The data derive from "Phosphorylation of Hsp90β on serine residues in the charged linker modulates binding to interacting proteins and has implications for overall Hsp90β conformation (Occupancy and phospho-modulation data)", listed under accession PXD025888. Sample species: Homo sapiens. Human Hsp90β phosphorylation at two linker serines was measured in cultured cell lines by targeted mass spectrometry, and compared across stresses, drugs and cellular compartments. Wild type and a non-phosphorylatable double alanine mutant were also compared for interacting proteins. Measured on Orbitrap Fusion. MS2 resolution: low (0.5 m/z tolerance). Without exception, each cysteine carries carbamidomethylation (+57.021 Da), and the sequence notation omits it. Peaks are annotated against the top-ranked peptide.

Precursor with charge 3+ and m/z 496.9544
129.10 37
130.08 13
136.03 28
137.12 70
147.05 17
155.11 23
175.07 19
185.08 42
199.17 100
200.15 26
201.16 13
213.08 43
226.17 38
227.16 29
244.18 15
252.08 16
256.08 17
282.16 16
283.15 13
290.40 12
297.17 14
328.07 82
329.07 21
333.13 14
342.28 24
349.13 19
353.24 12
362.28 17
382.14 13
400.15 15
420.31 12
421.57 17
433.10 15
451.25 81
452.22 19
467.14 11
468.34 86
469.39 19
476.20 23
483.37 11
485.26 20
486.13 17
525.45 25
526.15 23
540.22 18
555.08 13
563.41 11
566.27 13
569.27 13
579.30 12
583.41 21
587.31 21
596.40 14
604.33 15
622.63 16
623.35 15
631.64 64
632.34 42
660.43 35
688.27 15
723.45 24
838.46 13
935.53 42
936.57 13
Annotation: y1-H2O = 137.12, y1 = 155.11, a2 = 199.17, y2 = 226.17, y6++ = 362.28, y4 = 451.25, y4 isotope = 452.22, y8++ = 468.34, y10++ = 583.41, y5 = 587.31, y11++ = 631.64, y12++ = 688.27, y6 = 723.45, y7 = 838.46, y8 = 935.53, y8 isotope = 936.57
Assignment: ILPDDPDK[Label:13C(6)15N(2)]K[Label:13C(6)15N(2)]PQAK[Label:13C(6)15N(2)]
Est. probability: 99%
Theoretical neutral mass: 1487.8410 Da
Mass error: +0.3 ppm
Backbone bonds with an ion: 10 of 12
Source protein: Chromodomain-helicase-DNA-binding protein 1 (CHD1, O14646)
Location: 1288-1300
Organism: Homo sapiens
Residues whose order the peaks leave open: P10-Q11